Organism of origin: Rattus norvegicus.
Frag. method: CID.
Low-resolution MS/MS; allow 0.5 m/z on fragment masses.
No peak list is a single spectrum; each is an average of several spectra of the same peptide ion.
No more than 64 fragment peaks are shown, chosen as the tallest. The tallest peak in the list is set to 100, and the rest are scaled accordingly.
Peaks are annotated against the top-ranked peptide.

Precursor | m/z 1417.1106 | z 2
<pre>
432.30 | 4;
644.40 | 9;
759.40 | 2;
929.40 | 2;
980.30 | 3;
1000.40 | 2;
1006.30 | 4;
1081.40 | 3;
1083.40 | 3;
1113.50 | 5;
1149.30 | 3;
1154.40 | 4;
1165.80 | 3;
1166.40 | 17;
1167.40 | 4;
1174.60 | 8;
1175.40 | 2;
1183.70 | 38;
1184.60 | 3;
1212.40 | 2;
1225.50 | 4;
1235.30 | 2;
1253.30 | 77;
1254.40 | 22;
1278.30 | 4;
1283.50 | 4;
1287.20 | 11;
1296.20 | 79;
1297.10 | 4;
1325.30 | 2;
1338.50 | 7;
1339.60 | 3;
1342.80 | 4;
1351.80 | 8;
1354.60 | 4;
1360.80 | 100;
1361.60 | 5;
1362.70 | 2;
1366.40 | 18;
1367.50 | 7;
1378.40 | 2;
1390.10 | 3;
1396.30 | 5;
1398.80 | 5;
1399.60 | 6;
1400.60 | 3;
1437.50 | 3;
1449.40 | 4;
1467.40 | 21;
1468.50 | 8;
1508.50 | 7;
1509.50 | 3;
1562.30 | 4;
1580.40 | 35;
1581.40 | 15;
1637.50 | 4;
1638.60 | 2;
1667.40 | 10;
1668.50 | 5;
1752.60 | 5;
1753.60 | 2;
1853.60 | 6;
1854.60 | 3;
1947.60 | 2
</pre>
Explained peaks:
y4: 432.30
y6: 644.40
y7: 759.40
b10: 980.30
y9: 1006.30
b11: 1081.40
y10-NH3: 1149.30
y10: 1166.40
y10+i: 1167.40
y23(2+): 1183.70
y11-H2O: 1235.30
y11: 1253.30
y11+i: 1254.40
y25-H2O(2+): 1287.20
y25(2+): 1296.20
b13: 1325.30
y26-H2O(2+) or y26-NH3(2+): 1351.80
y26(2+): 1360.80
y12: 1366.40
y12+i: 1367.50
b14-H2O: 1378.40
b14: 1396.30
y13: 1437.50
b15-H2O: 1449.40
b15: 1467.40
b15+i: 1468.50
y14: 1508.50
y14+i: 1509.50
b16: 1580.40
b16+i: 1581.40
y15: 1637.50
y15+i: 1638.60
b17: 1667.40
b17+i: 1668.50
y16: 1752.60
y16+i: 1753.60
y17: 1853.60
y17+i: 1854.60
Hits:
- (+42.01)-AEPQPASSGLTDEAALSC(+57.02)C(+57.02)SDPDPSTK, confident, 99%
PTMs: acetylation on the N-terminus, carbamidomethylation on C18 and carbamidomethylation on C19
Formula: C114H181N31O49S2
Calculated monoisotopic mass: 2832.2066 Da
Cleavages seen: 15 of 26